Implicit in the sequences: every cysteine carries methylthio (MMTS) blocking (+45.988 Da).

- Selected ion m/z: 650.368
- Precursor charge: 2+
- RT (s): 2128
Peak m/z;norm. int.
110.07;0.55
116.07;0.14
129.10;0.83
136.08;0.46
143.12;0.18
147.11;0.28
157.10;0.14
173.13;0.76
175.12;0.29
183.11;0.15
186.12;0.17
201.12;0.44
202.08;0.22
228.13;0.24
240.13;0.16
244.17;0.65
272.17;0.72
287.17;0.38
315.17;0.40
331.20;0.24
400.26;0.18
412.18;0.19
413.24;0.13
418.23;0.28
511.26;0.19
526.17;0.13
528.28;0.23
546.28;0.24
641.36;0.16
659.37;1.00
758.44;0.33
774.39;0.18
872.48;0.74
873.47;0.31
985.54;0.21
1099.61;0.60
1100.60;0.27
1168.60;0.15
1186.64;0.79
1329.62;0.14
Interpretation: ISGGLNVLQSSPK
Chance of being right: 99%
Other possibilities: none
Modified residues: none; Chemical formula: C56H98N16O19; Explained intensity: 66%; Backbone bonds with an ion: 11 of 12; Protein's organism: Diaphorina citri; Neutral mass: 1298.721 Da; Order taken from the database: none
Peak labels: y1 at 147.11, y2 at 244.17, y3 at 331.20, y4 at 418.23, y5 at 546.28, y6 at 659.37, y7 at 758.44, y8 at 872.48, y11 at 1099.61, y12 at 1186.64, b2 at 201.12, b4 at 315.17, b7 at 641.36, y1-H2O at 129.10, y5-H2O at 528.28, b2-H2O at 183.11, b3-H2O at 240.13, a2 at 173.13, a4 at 287.17, int SGG at 202.08, int LN at 228.13

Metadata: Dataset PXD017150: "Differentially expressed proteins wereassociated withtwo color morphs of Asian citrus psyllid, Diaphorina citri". In terms of species, the sample is from Diaphorina citri. Protease: trypsin. Analysis was carried out on Q Exactive.